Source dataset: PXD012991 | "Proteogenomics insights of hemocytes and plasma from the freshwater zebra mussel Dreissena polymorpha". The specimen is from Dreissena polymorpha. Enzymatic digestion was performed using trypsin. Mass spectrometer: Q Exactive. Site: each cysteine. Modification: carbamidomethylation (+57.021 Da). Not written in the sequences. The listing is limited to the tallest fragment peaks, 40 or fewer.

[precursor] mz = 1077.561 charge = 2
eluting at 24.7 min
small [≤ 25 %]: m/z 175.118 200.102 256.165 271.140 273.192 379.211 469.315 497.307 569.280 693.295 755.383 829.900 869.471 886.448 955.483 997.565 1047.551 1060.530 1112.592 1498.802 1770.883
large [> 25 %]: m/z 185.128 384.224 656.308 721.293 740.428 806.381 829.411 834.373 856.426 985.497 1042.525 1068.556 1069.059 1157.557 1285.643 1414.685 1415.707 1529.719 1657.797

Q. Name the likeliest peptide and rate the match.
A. LAAQIKDEKDSVTVSHQER
Certainty: 99%

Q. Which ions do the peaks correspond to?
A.
| m/z | ion |
|---|---|
| 175.12 | y1 |
| 569.28 | y4 |
| 656.31 | y5 |
| 755.38 | y6 |
| 856.43 | y7 |
| 955.48 | y8 |
| 1042.53 | y9 |
| 1157.56 | y10 |
| 1285.64 | y11 |
| 1414.69 | y12 |
| 1529.72 | y13 |
| 1657.80 | y14 |
| 829.41 | y14 2+ |
| 1770.88 | y15 |
| 985.50 | y17 2+ |
| 185.13 | b2 |
| 256.17 | b3 |
| 384.22 | b4 |
| 497.31 | b5 |
| 740.43 | b7 |
| 869.47 | b8 |
| 997.57 | b9 |
| 1112.59 | b10 |
| 1498.80 | b14 |
| 469.32 | a5 |
| 1068.56 | precursor-H2O 2+ |
| 1069.06 | precursor-NH3 2+ |
| 200.10 | int AQ |
| 271.14 | int AAQ |

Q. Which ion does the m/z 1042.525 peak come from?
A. The m/z 1042.525 peak is y9, meaning the last 9 residues (SVTVSHQER), charge 1+.

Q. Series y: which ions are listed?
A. y1, y4, y5, y6, y7, y8, y9, y10, y11, y12, y13, y14, y15 and y17.